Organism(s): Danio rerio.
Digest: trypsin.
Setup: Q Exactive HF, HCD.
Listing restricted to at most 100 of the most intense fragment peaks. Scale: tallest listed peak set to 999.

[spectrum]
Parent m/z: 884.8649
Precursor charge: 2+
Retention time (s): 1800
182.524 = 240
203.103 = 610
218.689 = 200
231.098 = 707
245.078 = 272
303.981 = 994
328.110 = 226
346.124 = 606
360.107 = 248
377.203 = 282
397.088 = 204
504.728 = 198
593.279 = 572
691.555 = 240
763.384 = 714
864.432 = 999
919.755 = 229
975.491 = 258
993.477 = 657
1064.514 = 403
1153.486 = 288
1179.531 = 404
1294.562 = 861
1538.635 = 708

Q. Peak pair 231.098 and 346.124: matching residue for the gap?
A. The spacing of 115.026 matches aspartate (D), whose residue mass is 115.027.

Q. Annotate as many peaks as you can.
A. 203.103 is a2 | 231.098 is b2 | 245.078 is int. ED | 328.110 is b3-H2O | 346.124 is b3 | 360.107 is int. DED | 377.203 is y3 | 593.279 is y5 | 763.384 is y7 | 864.432 is y8 | 993.477 is y9 | 1064.514 is y10 | 1179.531 is y11 | 1294.562 is y12 | 1538.635 is y14

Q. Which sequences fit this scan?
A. TEDEDDAETGLTDTEK (99%)

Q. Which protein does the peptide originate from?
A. Synaptotagmin-1a isoform X2 (syt1a, A0AC58J6C5), residues 111 to 126.